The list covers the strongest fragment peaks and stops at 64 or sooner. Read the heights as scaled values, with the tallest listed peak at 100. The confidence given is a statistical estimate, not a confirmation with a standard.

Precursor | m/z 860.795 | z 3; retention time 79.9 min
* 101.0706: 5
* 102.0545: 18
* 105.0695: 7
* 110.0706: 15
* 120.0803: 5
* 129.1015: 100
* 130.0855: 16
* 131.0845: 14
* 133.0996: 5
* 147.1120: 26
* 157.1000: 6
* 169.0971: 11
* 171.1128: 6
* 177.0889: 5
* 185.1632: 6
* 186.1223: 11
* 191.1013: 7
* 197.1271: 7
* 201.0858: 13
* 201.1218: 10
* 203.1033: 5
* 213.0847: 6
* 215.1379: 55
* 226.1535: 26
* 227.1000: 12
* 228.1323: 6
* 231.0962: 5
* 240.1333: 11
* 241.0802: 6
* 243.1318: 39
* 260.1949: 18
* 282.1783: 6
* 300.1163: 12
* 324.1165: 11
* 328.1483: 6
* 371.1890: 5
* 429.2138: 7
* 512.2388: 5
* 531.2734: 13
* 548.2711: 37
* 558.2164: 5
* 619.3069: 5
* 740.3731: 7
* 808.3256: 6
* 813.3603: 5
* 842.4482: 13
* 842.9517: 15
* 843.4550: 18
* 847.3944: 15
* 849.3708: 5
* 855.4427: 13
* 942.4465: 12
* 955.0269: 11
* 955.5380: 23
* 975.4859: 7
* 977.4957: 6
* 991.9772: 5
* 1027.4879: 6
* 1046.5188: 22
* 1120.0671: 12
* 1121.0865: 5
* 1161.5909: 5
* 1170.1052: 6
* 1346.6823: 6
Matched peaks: a1 102.0545, y1-18 129.1015, y1-17 130.0855, y1 147.1120, a2 215.1379, b2 243.1318, y2 260.1949, int. EGIA 371.1890, y15(2+) 842.4482, y15(2+) 13C 842.9517, y15(2+) 13C2 843.4550, y7 847.3944, y17(2+) 955.0269, y8 975.4859, b9-17 977.4957, y9 1046.5188, y20(2+) 1120.0671
Sequences that fit:
1) ELVDNTPKPLKEGIAKEEAEELK (fairly high, 90%)
Mods: none
Chemical formula: C113H190N28O40
Calculated monoisotopic mass: 2579.3694 Da
Backbone bonds with an ion: 9 of 22
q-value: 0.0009
Species: Bacillus subtilis

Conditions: The sample is from Bacillus subtilis subsp. subtilis str. 168. Recorded for this sample: strain: 168 trp+; material: cells (intracellular proteins); extract: Lys-C digest; method: Q Exactive, HCD. Fragmentation = HCD.